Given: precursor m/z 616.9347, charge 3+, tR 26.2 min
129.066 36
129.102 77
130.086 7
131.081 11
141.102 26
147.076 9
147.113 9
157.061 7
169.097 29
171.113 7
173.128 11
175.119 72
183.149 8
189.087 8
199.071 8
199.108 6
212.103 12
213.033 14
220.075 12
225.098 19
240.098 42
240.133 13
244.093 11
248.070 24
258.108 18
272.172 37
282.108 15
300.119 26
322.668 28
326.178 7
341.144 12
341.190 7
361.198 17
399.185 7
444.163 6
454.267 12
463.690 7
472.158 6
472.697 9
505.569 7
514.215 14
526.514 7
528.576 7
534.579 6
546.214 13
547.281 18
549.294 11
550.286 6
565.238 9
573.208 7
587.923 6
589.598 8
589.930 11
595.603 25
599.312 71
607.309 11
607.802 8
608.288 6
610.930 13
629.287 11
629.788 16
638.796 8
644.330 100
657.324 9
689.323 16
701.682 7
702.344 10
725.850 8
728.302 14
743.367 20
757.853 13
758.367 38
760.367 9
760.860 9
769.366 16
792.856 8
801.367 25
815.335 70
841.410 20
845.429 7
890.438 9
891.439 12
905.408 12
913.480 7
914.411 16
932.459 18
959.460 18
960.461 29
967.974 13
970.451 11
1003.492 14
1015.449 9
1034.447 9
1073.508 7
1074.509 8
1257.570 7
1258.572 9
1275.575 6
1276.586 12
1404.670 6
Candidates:
  SC(cam)SHTNKEM(ox)NPWWR, probability 99%
PTMs: carbamidomethylation on C2 and oxidation on M9 | Error: -0.5 ppm | Explained intensity: 37% | Bonds covered: 12 of 13 | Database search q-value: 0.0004 | Protein match: Fucose binding lectin (B5AXH0) | Residues: 205-218 | Taxon: Dicentrarchus labrax | Measured neutral mass: 1847.782 Da | Peptide ends: one end was not made by the enzyme
Fragment ions:
mz,ion
644.330,y4+
175.119,y1+
758.367,y5+
322.668,y4++
801.367,y12++
595.603,precursor-CH4SO+++
248.070,b2+
841.410,y6-CH4SO+
547.281,y3+
361.198,y2+
629.788,y9-H2O++
689.323,y10++
769.366,y12-CH4SO++
757.853,y11++
546.214,b9++
610.930,precursor-H2O+++
905.408,y6+
1276.586,y9+
220.075,a2+
970.451,y7-CH4SO+
1258.572,y9-H2O+
1034.447,y7+
472.697,b8++
657.324,y10-CH4SO++
792.856,y12-NH3++
638.796,y9++
725.850,y11-CH4SO++
505.569,y11+++
463.690,b8-H2O++
573.208,b5+
534.579,y12+++
587.923,y13+++
472.158,b4+
444.163,a4+

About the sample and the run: Organism: Dicentrarchus labrax. Sample details: material: blood serum. Digestion protease: trypsin. MS used: Orbitrap Exploris 480.